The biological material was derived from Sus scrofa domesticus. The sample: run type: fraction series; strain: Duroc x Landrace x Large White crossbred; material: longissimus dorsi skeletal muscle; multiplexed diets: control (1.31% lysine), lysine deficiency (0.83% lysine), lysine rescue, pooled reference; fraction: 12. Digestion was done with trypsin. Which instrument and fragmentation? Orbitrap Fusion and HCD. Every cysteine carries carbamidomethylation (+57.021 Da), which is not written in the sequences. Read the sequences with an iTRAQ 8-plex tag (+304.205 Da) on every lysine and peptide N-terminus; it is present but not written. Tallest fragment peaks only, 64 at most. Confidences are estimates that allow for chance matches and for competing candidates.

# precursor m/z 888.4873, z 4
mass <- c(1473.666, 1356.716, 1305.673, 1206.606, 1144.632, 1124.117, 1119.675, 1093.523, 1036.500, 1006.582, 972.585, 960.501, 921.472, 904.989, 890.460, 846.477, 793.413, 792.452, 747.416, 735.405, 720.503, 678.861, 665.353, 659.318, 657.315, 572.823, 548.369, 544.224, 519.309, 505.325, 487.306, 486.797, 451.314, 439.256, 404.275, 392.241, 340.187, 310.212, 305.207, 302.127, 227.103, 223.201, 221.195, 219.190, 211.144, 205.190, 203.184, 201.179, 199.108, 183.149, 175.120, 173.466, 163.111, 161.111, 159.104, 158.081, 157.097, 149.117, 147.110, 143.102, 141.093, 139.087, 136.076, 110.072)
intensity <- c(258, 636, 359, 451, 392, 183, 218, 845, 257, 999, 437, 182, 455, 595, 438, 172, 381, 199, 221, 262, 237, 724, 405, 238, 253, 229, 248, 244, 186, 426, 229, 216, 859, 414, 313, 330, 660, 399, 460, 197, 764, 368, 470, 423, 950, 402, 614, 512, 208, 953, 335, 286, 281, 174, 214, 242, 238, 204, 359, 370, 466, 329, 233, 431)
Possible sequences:
  SICQQNGIVPIVEPEILPDGDHDLKR	99%
Modified residues: only the fixed ones
Calculated monoisotopic mass: 3549.9075 Da
Residues whose order the peaks leave open: N6-V9, P10-E13, P14-I16, P18-D19, G20-D21, H22-D23, L24-K25
Fragment matches:
imm(H): 110.072
y1: 175.120
int IVP: 310.212
int PEI: 340.187
b1: 392.241
int PIVE: 439.256
y5 2+: 486.797
b2: 505.325
y7 2+: 572.823
b3: 665.353
y9 2+: 678.861
y3: 720.503
y10 2+: 735.405
b4: 793.413
y13 2+: 904.989
b5: 921.472
y14-H2O 2+: 960.501
y5: 972.585
y17 2+: 1124.117
y7: 1144.632
y9: 1356.716